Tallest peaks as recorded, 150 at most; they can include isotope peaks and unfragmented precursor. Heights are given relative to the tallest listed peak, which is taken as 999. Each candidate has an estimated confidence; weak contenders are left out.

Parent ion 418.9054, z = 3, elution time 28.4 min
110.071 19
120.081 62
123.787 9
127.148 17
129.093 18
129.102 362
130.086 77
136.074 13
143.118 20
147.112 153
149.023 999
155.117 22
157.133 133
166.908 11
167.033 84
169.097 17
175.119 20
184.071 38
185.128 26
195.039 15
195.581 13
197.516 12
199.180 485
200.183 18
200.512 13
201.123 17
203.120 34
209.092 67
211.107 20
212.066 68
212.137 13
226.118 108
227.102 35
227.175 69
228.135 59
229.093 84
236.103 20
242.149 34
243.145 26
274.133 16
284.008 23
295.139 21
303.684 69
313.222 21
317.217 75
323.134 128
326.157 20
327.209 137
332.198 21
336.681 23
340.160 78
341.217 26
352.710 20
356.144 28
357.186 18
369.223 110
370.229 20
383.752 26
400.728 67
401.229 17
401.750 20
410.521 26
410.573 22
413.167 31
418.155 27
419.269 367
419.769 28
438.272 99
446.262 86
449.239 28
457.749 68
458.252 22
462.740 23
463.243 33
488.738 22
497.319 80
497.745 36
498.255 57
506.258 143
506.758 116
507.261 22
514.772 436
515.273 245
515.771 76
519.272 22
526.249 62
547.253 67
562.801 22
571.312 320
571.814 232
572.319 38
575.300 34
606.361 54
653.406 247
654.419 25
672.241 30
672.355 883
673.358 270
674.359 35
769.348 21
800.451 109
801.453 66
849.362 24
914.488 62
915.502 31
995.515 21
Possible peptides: {"IINNKPEEGLK": 0.99}
Modifications: none
Elemental formula: C55H95N15O18
Theoretical neutral mass: 1253.6980 Da
Error: -2.8 ppm
Share of listed intensity explained: 58%
Bonds covered: 10 of 10
What each peak is: 129.102 [y1-18]; 130.086 [y1-17]; 147.112 [y1]; 199.180 [a2]; 200.183 [a2 isotope]; 209.092 [internal PE-18]; 227.102 [internal PE]; 227.175 [b2]; 228.135 [internal IN]; 229.093 [internal NN]; 243.145 [internal NK]; 313.222 [a3]; 317.217 [y3]; 332.198 [b6-17(2+)]; 336.681 [y6(2+)]; 341.217 [b3]; 356.144 [internal PEE]; 357.186 [internal NNK]; 400.728 [y7(2+)]; 401.229 [y7(2+) isotope]; 413.167 [internal PEEG]; 446.262 [y4]; 449.239 [y8-17(2+)]; 457.749 [y8(2+)]; 458.252 [y8(2+) isotope]; 498.255 [b9(2+)]; 506.258 [y9-17(2+)]; 506.758 [y9-17(2+) isotope]; 507.261 [y9-17(2+) 2nd isotope]; 514.772 [y9(2+)]; 515.273 [y9(2+) isotope]; 515.771 [y9(2+) 2nd isotope]; 526.249 [internal PEEGL]; 562.801 [y10-17(2+)]; 571.312 [y10(2+)]; 571.814 [y10(2+) isotope]; 572.319 [y10(2+) 2nd isotope]; 575.300 [y5]; 672.355 [y6]; 673.358 [y6 isotope]; 674.359 [y6 2nd isotope]; 800.451 [y7]; 801.453 [y7 isotope]; 914.488 [y8]; 995.515 [b9]

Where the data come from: The sample under study is from Homo sapiens. Which fragmentation method? HCD.